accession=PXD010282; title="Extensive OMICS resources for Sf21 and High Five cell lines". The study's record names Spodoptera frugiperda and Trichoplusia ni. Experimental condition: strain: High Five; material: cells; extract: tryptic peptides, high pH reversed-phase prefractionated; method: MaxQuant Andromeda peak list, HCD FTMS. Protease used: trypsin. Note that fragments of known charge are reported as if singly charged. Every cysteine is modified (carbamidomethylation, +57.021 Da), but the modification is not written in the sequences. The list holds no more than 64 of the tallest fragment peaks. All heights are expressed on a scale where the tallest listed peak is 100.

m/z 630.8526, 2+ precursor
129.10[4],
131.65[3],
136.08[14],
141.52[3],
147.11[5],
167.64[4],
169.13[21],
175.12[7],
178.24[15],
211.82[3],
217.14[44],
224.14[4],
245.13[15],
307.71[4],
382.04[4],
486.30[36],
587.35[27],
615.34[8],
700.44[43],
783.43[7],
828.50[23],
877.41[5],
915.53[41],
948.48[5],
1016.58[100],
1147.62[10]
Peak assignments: y1+ 175.12 | y4+ 486.30 | y5+ 587.35 | y6+ 700.44 | y7+ 828.50 | y8+ 915.53 | y9+ 1016.58 | y10+ 1147.62 | b2+ 245.13 | a2+ 217.14
ID: IMTSQLTPTLR (confidence 99%)
Molecular formula: C54H97N15O17S
Intensity explained: 77%
Cleavages seen: 8 of 10
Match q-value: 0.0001
Stretches of unproven order: P8-L10